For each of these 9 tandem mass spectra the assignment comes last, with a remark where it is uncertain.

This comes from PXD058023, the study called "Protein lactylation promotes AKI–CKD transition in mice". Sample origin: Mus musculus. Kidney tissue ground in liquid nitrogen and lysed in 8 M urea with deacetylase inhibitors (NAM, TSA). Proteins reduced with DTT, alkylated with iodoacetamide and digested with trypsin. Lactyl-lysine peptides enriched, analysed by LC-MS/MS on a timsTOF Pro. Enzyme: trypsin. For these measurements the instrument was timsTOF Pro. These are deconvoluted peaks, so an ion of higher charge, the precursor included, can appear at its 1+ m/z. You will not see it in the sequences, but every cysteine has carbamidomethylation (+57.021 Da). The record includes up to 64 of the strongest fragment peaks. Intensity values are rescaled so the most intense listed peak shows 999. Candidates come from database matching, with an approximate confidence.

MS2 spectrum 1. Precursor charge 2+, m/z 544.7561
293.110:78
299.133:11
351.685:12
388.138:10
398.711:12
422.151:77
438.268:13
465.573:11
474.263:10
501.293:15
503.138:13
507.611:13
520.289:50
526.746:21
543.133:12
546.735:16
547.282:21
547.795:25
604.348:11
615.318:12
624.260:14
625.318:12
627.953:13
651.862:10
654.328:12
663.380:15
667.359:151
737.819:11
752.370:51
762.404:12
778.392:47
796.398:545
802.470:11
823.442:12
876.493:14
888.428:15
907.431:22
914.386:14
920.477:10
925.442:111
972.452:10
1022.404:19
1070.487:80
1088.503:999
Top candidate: YEEFMK[+86.0368]R
Posterior probability: 0.90
Also possible: nothing close
Organism: Mus musculus
Order not fixed by the main ion series: M5-K6
What each peak is: 520.289 = y3; 667.359 = y4; 796.398 = y5; 398.711 = y5++; 925.442 = y6; 293.110 = b2; 422.151 = b3; 914.386 = b6; 778.392 = y5-H2O; 907.431 = y6-H2O; 1088.503 = parent

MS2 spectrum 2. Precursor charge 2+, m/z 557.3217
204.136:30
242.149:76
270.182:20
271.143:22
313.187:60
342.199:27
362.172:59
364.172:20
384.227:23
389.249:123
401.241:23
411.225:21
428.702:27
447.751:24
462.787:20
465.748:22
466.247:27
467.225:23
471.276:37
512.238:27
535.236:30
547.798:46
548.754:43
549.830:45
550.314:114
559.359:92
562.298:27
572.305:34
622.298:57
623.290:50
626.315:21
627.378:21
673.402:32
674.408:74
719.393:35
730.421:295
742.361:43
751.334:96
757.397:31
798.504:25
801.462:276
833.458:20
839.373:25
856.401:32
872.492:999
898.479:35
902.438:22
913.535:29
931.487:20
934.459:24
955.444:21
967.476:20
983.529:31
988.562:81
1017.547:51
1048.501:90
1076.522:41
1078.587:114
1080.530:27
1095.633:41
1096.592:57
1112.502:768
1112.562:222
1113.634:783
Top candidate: LQAAGNAVK[+86.0368]R
Posterior probability: 0.90
Also possible: nothing close
Order not fixed by the main ion series: L1-Q2, K9-R10
What each peak is: 389.249 = y2; 559.359 = y4; 673.402 = y5; 730.421 = y6; 801.462 = y7; 872.492 = y8; 242.149 = b2; 313.187 = b3; 384.227 = b4; 626.315 = b7; 983.529 = y9-NH3; 1113.634 = parent

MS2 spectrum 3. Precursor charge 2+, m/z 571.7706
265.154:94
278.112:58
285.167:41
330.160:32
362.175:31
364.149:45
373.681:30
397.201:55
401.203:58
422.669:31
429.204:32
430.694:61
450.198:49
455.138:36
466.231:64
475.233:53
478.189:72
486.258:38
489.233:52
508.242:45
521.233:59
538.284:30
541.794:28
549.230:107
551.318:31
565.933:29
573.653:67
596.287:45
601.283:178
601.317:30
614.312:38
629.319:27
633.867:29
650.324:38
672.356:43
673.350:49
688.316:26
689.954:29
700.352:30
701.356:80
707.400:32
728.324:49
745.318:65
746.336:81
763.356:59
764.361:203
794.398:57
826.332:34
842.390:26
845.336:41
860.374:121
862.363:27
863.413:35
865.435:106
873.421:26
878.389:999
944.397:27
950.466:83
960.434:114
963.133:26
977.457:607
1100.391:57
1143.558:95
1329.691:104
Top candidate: NYAEAK[+86.0368]DVF
Posterior probability: 0.90
Also possible: nothing close
Termini: one end was not made by the enzyme
Order not fixed by the main ion series: N1-Y2
What each peak is: 265.154 = y2; 794.398 = y6; 865.435 = y7; 278.112 = b2; 478.189 = b4; 549.230 = b5; 763.356 = b6; 878.389 = b7; 977.457 = b8; 489.233 = b8++; 362.175 = y3-H2O; 746.336 = b6-NH3; 860.374 = b7-H2O; 430.694 = b7-H2O++; 960.434 = b8-NH3; 450.198 = a4; 521.233 = a5; 364.149 = int. YAE; 401.203 = int. AK[+86.0368]D; 486.258 = int. AEAK[+86.0368]

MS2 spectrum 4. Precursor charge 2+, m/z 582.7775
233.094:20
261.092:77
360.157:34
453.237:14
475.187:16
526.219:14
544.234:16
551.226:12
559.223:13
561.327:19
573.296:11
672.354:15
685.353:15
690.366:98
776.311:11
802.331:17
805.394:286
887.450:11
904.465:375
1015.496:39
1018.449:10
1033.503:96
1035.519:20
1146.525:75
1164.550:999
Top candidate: MEVDEAEK[+86.0368]K
Posterior probability: 0.90
Also possible: nothing close
Organism: Mus musculus
Order not fixed by the main ion series: A6-K8
What each peak is: 561.327 = y4; 690.366 = y5; 805.394 = y6; 904.465 = y7; 1033.503 = y8; 261.092 = b2; 360.157 = b3; 475.187 = b4; 1018.449 = b8; 672.354 = y5-H2O; 887.450 = y7-NH3; 1015.496 = y8-H2O; 233.094 = a2; 1164.550 = parent

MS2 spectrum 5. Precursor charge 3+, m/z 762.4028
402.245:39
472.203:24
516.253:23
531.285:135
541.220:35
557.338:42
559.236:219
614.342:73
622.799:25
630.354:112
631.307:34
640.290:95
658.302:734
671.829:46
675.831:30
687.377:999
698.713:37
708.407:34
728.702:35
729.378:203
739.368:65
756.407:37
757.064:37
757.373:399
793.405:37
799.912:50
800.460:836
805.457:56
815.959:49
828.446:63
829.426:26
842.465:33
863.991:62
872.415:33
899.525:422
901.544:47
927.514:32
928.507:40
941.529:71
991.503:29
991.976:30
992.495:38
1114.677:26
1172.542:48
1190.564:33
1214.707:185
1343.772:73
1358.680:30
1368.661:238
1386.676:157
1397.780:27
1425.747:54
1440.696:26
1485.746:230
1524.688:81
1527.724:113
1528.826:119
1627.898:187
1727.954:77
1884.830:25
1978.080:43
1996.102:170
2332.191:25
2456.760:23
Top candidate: SSDPTAVVDAQTK[+86.0368]VIGVENLR
Posterior probability: 0.90
Also possible: nothing close
Organism: Mus musculus
Order not fixed by the main ion series: S1-D3, P4-A6, D9-Q11, N19-R21
What each peak is: 402.245 = y3; 531.285 = y4; 630.354 = y5; 687.377 = y6; 800.460 = y7; 899.525 = y8; 557.338 = y9++; 1214.707 = y10; 1528.826 = y13; 1627.898 = y14; 863.991 = y15++; 1996.102 = y18; 559.236 = b6; 658.302 = b7; 757.373 = b8; 1172.542 = b12; 1386.676 = b13; 1485.746 = b14; 799.912 = b15++; 805.457 = y14-H2O++; 941.529 = y17-NH3++; 1978.080 = y18-H2O; 541.220 = b6-H2O; 640.290 = b7-H2O; 739.368 = b8-H2O; 1368.661 = b13-H2O; 729.378 = a8; 1358.680 = a13; 756.407 = parent-H2O+++

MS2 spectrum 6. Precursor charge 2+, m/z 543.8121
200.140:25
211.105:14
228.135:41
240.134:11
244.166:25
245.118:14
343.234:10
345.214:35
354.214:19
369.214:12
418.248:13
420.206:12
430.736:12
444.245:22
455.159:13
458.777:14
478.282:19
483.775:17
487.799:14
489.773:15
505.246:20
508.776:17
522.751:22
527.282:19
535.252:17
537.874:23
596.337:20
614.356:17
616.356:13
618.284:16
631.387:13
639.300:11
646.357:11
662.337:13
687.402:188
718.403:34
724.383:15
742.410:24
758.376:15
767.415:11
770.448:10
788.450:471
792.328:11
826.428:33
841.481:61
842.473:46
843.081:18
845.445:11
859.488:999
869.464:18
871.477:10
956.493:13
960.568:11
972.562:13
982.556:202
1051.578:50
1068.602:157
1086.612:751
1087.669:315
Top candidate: NLATK[+86.0368]QTPK
Posterior probability: 0.90
Also possible: nothing close
Organism: Mus musculus
Termini: one end was not made by the enzyme
Order not fixed by the main ion series: P8-K9
What each peak is: 244.166 = y2; 345.214 = y3; 687.402 = y5; 788.450 = y6; 859.488 = y7; 972.562 = y8; 228.135 = b2; 614.356 = b5; 742.410 = b6; 770.448 = y6-H2O; 841.481 = y7-H2O; 842.473 = y7-NH3; 478.282 = y8-NH3++; 211.105 = b2-NH3; 596.337 = b5-H2O; 826.428 = b7-NH3; 200.140 = a2; 1086.612 = parent; 444.245 = int. TK[+86.0368]Q

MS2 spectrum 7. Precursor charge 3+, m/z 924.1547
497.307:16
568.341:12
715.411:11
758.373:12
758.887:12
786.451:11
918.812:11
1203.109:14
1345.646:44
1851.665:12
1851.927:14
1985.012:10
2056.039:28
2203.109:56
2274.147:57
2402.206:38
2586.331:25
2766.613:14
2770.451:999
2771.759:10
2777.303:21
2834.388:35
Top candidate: IAALQAFADQLIAVDHYAK[+86.0368]GDIANR
Posterior probability: 0.35
Also possible: another sequence or form (prob. 0.65)
What each peak is: 1345.646 = y11; 758.373 = y13++; 1985.012 = y17; 2056.039 = y18; 2203.109 = y19; 2274.147 = y20; 2402.206 = y21; 2586.331 = y23; 497.307 = b5; 568.341 = b6; 715.411 = b7; 786.451 = b8; 2770.451 = parent

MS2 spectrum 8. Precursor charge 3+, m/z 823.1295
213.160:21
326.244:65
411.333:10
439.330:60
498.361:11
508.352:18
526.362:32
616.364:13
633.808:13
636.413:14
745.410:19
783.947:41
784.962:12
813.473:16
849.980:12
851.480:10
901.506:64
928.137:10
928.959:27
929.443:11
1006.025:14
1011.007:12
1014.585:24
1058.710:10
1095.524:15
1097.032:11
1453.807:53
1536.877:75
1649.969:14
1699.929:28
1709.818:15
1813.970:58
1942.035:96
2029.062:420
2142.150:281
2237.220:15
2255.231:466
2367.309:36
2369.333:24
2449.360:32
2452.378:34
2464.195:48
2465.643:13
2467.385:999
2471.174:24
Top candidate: VLLLSQDYGK[+86.0368]HLLGVEDLLQK
Posterior probability: 0.75
Also possible: another sequence or form (prob. 0.25)
What each peak is: 616.364 = y5; 745.410 = y6; 901.506 = y8; 1014.585 = y9; 849.980 = y14++; 1813.970 = y15; 1942.035 = y16; 2029.062 = y17; 2142.150 = y18; 2255.231 = y19; 213.160 = b2; 326.244 = b3; 439.330 = b4; 526.362 = b5; 1453.807 = b12; 783.947 = b13++; 1006.025 = y17-H2O++; 2237.220 = y19-H2O; 508.352 = b5-H2O; 636.413 = b6-H2O; 411.333 = a4; 2467.385 = parent

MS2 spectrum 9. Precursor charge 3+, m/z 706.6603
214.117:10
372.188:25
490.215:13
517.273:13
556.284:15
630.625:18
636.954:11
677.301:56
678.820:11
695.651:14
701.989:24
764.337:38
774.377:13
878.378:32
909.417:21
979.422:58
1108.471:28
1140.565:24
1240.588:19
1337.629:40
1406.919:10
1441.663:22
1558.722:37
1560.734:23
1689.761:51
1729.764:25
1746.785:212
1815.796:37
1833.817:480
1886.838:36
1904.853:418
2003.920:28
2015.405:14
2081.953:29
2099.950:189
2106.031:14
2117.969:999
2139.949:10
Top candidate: GGVASGMK[+86.0368]HVETNSCDVQR
Posterior probability: 0.90
Also possible: nothing close
Organism: Mus musculus
Order not fixed by the main ion series: H9-V10, D16-V17, Q18-R19
What each peak is: 517.273 = y4; 677.301 = y5; 764.337 = y6; 878.378 = y7; 979.422 = y8; 490.215 = y8++; 1108.471 = y9; 1558.722 = y12; 1689.761 = y13; 1746.785 = y14; 1833.817 = y15; 1904.853 = y16; 2003.920 = y17; 214.117 = b3; 372.188 = b5; 774.377 = b8; 1240.588 = b12; 1441.663 = b14; 1815.796 = b17; 1729.764 = y14-NH3; 1886.838 = y16-H2O; 2117.969 = parent